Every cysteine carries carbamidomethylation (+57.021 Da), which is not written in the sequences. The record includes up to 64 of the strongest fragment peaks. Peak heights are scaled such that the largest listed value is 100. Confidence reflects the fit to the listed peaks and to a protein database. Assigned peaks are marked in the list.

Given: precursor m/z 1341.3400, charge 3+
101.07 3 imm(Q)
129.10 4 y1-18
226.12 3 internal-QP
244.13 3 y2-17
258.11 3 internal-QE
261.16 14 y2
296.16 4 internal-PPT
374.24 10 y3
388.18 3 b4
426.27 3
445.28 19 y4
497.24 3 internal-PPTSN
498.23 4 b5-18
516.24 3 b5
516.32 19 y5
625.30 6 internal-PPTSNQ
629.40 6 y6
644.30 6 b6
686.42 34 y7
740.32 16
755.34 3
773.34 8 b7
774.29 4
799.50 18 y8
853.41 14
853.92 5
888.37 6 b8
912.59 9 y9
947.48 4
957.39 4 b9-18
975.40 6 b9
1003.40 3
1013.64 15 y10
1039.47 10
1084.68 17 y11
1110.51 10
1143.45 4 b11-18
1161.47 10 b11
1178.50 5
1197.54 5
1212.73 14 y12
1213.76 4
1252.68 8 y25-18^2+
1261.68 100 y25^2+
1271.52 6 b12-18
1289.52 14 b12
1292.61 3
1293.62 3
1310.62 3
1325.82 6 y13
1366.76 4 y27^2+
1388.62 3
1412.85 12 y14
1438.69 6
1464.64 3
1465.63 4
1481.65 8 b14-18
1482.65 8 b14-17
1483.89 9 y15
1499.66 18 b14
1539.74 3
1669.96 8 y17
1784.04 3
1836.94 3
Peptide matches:
- ASQTQQEDSGEQPLPPTSNQDLGEASLQATLLGLAALNK picked at isotope +1 - 90%
Modifications: none
Chemical formula: C169H278N48O65
Explained intensity: 79%
Protein match: GH3 domain-containing protein (GHDC, Q8N2G8)
Taxon: Homo sapiens
Measured neutral mass: 4020.998 Da (M+1 peak)
Residues whose order the peaks leave open: A1-T4, G10-E11, P13-L14, P15-L22, G23-E24, N38-K39

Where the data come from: The sample originates from Homo sapiens. Recorded for this sample: material: kidney tissue; method: LC-MS/MS, Q Exactive HF. The sample was digested using trypsin. How were the ions fragmented? By HCD.